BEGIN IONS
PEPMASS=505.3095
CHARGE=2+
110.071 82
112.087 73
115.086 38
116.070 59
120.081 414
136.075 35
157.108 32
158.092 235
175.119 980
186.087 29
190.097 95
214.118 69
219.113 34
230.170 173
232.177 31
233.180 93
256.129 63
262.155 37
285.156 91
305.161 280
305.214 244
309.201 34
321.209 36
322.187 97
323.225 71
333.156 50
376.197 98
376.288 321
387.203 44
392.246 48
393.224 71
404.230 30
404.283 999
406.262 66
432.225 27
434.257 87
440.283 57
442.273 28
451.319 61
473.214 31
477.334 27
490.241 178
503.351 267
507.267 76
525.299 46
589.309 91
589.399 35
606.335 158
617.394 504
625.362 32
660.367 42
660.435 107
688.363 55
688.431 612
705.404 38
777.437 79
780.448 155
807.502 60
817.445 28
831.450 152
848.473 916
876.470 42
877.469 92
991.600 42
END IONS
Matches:
1. [TMTpro]-GLAAAFR - medium
Observed mass: 1008.604 Da
Assigned peaks: 175.119 [y1]; 322.187 [y2]; 393.224 [y3]; 617.394 [b4]; 688.431 [b5]; 157.108 [y1-H2O]; 158.092 [y1-NH3]; 305.161 [y2-NH3]; 376.197 [y3-NH3]; 589.399 [a4]; 660.435 [a5]; 214.118 [int(AAA)]; 112.087 [imm. R-NH3]; 120.081 [imm. F]; 305.214 [whole tag]

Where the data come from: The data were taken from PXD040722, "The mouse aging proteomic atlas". The sample comes from Mus musculus. Recorded for this sample: strain: C57BL/6J; genotype: wild type; mixed in run: ages 6, 15, 24 and 30 months. Digestion enzyme: trypsin. MS/MS acquired on Orbitrap Fusion Lumos.